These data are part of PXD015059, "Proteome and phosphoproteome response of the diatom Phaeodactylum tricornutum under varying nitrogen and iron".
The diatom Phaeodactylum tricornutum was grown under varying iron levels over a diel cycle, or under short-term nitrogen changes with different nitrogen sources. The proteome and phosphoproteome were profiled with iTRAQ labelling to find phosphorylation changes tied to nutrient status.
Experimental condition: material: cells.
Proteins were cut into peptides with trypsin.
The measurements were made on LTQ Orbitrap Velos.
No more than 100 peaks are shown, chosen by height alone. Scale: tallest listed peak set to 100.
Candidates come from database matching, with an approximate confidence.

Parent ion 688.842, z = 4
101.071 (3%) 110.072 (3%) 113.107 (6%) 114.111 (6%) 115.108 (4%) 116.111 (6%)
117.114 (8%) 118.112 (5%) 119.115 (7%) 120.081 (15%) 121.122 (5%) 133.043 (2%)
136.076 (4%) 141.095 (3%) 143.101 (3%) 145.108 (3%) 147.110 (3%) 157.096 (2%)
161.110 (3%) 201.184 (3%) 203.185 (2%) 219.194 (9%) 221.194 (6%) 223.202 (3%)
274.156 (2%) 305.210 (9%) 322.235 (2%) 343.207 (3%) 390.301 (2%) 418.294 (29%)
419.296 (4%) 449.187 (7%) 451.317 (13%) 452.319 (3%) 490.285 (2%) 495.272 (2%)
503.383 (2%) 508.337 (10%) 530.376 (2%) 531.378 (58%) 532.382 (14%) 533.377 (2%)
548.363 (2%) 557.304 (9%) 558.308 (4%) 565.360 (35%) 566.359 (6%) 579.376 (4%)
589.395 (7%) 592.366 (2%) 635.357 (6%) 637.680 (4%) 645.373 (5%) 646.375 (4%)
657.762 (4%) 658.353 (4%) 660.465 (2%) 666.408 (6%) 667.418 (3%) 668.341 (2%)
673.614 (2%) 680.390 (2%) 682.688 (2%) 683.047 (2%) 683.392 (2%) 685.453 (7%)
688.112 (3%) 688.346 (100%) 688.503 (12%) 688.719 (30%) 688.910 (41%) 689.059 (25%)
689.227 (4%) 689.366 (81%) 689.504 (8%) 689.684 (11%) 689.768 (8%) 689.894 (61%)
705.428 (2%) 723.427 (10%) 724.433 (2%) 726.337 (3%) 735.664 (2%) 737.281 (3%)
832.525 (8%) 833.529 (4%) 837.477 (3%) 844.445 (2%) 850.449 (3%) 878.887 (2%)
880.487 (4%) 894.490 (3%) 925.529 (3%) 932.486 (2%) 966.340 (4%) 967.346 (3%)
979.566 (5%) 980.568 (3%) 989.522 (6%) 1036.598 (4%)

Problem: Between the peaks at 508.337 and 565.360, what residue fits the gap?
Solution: gap=57.023; residue=glycine (G); residue mass=57.021

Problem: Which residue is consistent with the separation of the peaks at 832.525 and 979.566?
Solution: The two peaks differ by 147.041; this matches methionine (M) with oxidation, residue mass 147.035.

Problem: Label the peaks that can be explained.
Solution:
- b_2, 531.38
- y_3, 565.36
- b_1, 418.29
- b_2 13C, 532.38
- y_1, 451.32
- y_2, 508.34
- y_5, 723.43
- tag ion, 305.21
- b_5, 832.53
- reporter, 117.11
- reporter, 119.12
- int. PGFM[+15.9949], 449.19
- b_4, 685.45
- reporter, 113.11
- y_4, 666.41
- reporter, 116.11
- reporter, 114.11
- y_3 13C, 566.36
- reporter, 118.11
- b_6, 979.57
- reporter, 121.12
- reporter, 115.11
- b_1 13C, 419.30
- b_5 13C, 833.53
- y_1 13C, 452.32
- b_6 13C, 980.57
- y_7, 894.49
- immonium Q, 101.07
- y_6, 837.48
- immonium C(cam), 133.04
- y_15-NH3++, 878.89
- y_5 13C, 724.43
- a_2, 503.38
- a_1, 390.30
- y_5-H2O, 705.43

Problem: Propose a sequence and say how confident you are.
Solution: [+304.2054]-IIPGFM[+15.9949]C[+57.0215]QGGDFTNGNGTGGK[+304.2054] (confidence 99%)

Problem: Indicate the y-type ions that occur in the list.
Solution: y1, y2, y3, y4, y5, y6 and y7.